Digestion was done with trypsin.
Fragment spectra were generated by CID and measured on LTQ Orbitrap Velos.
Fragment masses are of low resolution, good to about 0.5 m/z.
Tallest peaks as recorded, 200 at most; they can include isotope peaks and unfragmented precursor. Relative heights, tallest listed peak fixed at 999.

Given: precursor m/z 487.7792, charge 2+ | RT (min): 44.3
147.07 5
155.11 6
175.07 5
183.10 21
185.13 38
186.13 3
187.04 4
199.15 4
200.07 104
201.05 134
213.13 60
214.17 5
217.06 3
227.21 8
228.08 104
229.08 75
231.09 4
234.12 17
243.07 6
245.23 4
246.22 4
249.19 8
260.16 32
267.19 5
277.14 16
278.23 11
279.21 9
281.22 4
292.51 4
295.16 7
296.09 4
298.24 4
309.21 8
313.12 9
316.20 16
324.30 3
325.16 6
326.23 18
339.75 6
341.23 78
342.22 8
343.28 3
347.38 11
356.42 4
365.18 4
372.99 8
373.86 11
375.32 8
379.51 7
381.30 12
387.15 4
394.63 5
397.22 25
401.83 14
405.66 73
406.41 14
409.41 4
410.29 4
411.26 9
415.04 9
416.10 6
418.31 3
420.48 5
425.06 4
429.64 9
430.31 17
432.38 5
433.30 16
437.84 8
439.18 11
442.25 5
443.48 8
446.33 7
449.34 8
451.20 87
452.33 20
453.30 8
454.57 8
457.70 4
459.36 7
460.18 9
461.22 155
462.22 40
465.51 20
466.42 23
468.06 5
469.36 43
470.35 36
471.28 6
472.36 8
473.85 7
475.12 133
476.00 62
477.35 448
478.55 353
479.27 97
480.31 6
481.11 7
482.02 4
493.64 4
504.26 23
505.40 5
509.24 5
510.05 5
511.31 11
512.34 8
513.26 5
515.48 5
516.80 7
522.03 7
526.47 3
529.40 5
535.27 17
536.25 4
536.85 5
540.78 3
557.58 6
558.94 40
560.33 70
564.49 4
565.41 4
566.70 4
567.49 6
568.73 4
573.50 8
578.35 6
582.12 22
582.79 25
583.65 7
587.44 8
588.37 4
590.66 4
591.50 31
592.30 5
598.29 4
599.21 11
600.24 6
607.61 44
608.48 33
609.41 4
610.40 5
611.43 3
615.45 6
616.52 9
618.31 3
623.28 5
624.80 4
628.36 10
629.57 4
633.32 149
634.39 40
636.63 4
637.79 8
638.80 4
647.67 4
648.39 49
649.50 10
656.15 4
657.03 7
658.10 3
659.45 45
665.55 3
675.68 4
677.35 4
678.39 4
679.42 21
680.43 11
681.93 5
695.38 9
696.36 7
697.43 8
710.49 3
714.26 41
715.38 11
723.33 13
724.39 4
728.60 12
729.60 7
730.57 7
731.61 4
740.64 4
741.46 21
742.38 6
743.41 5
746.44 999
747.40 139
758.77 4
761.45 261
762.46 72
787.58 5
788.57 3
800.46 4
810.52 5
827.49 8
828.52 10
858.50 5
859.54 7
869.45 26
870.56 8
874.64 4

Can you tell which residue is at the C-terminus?
Lysine, K.

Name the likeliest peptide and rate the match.
DISVNVISK
Match probability: 0.99

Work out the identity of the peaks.
201.05 [a2] | 397.22 [b4-H2O] | 560.33 [y5] | 659.45 [y6] | 741.46 [b7] | 742.38 [b7 13C] | 746.44 [y7] | 747.40 [y7 13C]